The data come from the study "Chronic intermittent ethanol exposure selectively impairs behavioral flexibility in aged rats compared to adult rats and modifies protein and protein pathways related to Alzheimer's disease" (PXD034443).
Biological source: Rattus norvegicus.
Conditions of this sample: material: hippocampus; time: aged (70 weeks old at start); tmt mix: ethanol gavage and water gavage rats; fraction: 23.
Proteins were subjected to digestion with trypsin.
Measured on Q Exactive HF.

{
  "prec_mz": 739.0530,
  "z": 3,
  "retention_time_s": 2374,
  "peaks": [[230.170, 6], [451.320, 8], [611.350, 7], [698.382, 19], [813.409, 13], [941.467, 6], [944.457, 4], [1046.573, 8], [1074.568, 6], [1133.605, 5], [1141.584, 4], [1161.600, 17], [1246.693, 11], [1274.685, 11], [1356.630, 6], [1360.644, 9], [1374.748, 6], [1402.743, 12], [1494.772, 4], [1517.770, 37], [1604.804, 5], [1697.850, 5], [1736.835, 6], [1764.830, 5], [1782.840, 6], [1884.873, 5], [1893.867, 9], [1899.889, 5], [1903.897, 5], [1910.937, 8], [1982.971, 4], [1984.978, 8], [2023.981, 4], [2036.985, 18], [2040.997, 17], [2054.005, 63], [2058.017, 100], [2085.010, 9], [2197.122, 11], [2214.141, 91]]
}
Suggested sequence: (tmtpro)-ERPNC(cam)LSLQDSC(cam)K(tmtpro)
Est. probability: 0.99
Elemental formula: C79[13C]14H157N23[15N]4O30S2; Monoisotopic mass: 2214.1382 Da; Explained intensity: 33%; Source protein: GDNF family receptor alpha-1 (Gfra1, Q62997); Protein positions: 239-251; Organism: Rattus norvegicus; Neutral mass: 2214.137 Da; Order not fixed by the main ion series: E1-L6
Peak identities: 451.32 -> y1, 611.35 -> y2, 698.38 -> y3, 813.41 -> y4, 941.47 -> y5, 1141.58 -> y7, 1074.57 -> b6, 1161.60 -> b7, 1274.69 -> b8, 1402.74 -> b9, 1517.77 -> b10, 1604.80 -> b11, 1764.83 -> b12, 944.46 -> b5-NH3, 1046.57 -> a6, 1133.61 -> a7, 1246.69 -> a8, 1374.75 -> a9, 1736.84 -> a12